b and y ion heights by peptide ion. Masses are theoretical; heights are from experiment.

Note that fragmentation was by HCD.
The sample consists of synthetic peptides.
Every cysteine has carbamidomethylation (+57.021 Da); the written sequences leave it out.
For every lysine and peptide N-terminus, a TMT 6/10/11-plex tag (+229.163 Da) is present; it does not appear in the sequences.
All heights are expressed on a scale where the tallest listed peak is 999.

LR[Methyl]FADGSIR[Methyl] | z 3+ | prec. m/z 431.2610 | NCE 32
189.135;579 "y1"
257.189;140 "b2^2+"
302.219;60 "y2"
330.723;30 "b3^2+"
343.254;110 "b1"
366.242;30 "b4^2+"
389.251;70 "y3"
390.206;10 "y7^2+"
423.755;999 "b5^2+"
446.272;869 "y4"
452.266;90 "b6^2+"
475.264;40 "y8^2+"
495.782;480 "b7^2+"
552.324;150 "b8^2+"
561.299;390 "y5"
632.336;190 "y6"
779.405;90 "y7"
846.503;20 "b5"
990.557;80 "b7"

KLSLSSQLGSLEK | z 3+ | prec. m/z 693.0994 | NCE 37
294.218;61 "b1^2+"
350.760;82 "b2^2+"
376.276;489 "y1"
394.276;306 "b3^2+"
450.818;204 "b4^2+"
494.334;367 "b5^2+"
505.318;408 "y2"
537.850;367 "b6^2+"
587.428;82 "b1"
601.879;999 "b7^2+"
618.402;245 "y3"
658.421;265 "b8^2+"
686.932;224 "b9^2+"
700.512;41 "b2"
705.434;245 "y4"
730.448;122 "b10^2+"
762.456;856 "y5"
786.990;20 "b11^2+"
787.544;61 "b3"
851.511;41 "b12^2+"
875.540;306 "y6"
900.628;61 "b4"
987.660;82 "b5"
1003.599;61 "y7"
1074.692;82 "b6"
1090.631;61 "y8"
1177.663;102 "y9"
1202.751;82 "b7"
1377.779;20 "y11"

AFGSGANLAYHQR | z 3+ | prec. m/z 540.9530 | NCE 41
175.119;420 "y1"
220.622;260 "y3^2+"
301.207;360 "b1"
302.154;90 "y4^2+"
303.178;340 "y2"
337.672;40 "y5^2+"
394.214;20 "y6^2+"
440.236;480 "y3"
448.276;280 "b2"
505.297;280 "b3"
592.329;320 "b4"
603.300;629 "y4"
649.351;999 "b5"
674.337;649 "y5"
720.388;490 "b6"
787.421;130 "y6"
834.431;569 "b7"
901.464;70 "y7"
947.515;30 "b8"
1018.552;20 "b9"

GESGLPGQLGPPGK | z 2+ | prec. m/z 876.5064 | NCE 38
287.192;130 "b1"
376.276;220 "y1"
416.234;300 "b2"
433.297;130 "y2"
503.266;210 "b3"
530.350;400 "y3"
540.324;50 "y9^2+"
560.288;949 "b4"
627.403;989 "y4"
673.372;999 "b5"
684.424;789 "y5"
770.425;30 "b6"
797.508;180 "y6"
827.446;90 "b7"
955.505;250 "b8"
982.588;50 "y8"
1068.589;100 "b9"
1079.641;310 "y9"
1125.610;120 "b10"
1192.725;10 "y10"
1336.779;10 "y12"

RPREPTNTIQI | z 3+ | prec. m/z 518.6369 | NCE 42
132.102;346 "y1"
193.639;38 "b1^2+"
260.160;90 "y2"
320.216;179 "b3^2+"
384.738;128 "b4^2+"
386.271;218 "b1"
433.264;26 "b5^2+"
483.788;90 "b6^2+"
540.809;999 "b7^2+"
591.333;704 "b8^2+"
647.875;179 "b9^2+"
689.383;26 "y6"
711.904;77 "b10^2+"

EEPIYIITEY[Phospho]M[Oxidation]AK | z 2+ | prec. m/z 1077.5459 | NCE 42
359.213;779 "b1"
376.276;450 "y1"
447.313;280 "y2"
488.255;999 "b2"
585.308;410 "b3"
698.392;579 "b4"
861.456;619 "b5"
974.540;340 "b6"
1067.468;20 "y6"
1087.624;160 "b7"
1188.671;60 "b8"
1317.714;30 "b9"

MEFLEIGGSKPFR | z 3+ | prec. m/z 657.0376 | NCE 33
175.119;180 "y1"
361.211;110 "b1"
388.753;20 "y4^2+"
419.240;150 "y3"
432.269;30 "y5^2+"
460.779;60 "y6^2+"
489.290;90 "y7^2+"
490.253;160 "b2"
545.832;999 "y8^2+"
610.353;50 "y9^2+"
637.322;170 "b3"
666.896;70 "y10^2+"
740.430;160 "y11^2+"
750.406;150 "b4"
775.936;290 "b10^2+"
804.951;140 "y12^2+"
863.530;10 "y5"
879.448;350 "b5"
897.997;110 "b12^2+"
920.552;30 "y6"
977.573;90 "y7"
992.532;20 "b6"
1049.554;10 "b7"
1090.657;20 "y8"
1219.700;20 "y9"

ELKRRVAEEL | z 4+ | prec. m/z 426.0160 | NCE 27
132.102;376 "y1"
261.145;11 "y2"
329.223;43 "b4^3+"
359.213;107 "b1"
381.257;86 "b5^3+"
410.589;64 "y8^3+"
414.280;54 "b6^3+"
437.959;75 "b7^3+"
448.284;301 "y9^3+"
480.973;376 "b8^3+"
523.987;999 "b9^3+"

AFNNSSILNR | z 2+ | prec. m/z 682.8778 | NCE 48
175.119;999 "y1"
289.162;170 "y2"
301.207;879 "b1"
402.246;140 "y3"
448.276;420 "b2"
515.330;80 "y4"
562.319;599 "b3"
602.362;80 "y5"
676.362;400 "b4"
689.394;100 "y6"
763.394;290 "b5"
803.437;80 "y7"
850.426;400 "b6"
917.480;70 "y8"
1064.548;70 "y9"

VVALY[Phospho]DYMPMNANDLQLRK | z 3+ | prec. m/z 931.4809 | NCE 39
266.692;20 "y2^2+"
323.234;20 "y3^2+"
329.239;999 "b1"
376.276;440 "y1"
387.263;50 "y4^2+"
428.307;679 "b2"
443.805;589 "y5^2+"
499.344;559 "b3"
501.319;40 "y6^2+"
532.377;40 "y2"
558.340;50 "y7^2+"
593.859;70 "y8^2+"
612.428;410 "b4"
645.461;50 "y3"
650.880;50 "y9^2+"
716.401;30 "y10^2+"
764.927;699 "y11^2+"
773.519;40 "y4"
830.447;120 "y12^2+"
855.458;100 "b5"
886.604;150 "y5"
911.979;150 "y13^2+"
969.492;80 "y14^2+"
970.485;430 "b6"
1001.630;40 "y6"
1115.673;50 "y7"
1133.548;160 "b7"
1186.711;50 "y8"
1264.589;100 "b8"
1300.753;40 "y9"
1431.794;30 "y10"
1528.847;140 "y11"

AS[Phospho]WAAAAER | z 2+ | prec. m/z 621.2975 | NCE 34
175.119;999 "y1"
301.207;400 "b1"
304.162;50 "y2"
375.199;90 "y3"
446.236;150 "y4"
468.206;100 "b2"
517.273;210 "y5"
588.310;230 "y6"
725.322;130 "b4"
774.389;430 "y7"
796.359;130 "b5"
867.396;80 "b6"
938.433;50 "b7"
1067.476;40 "b8"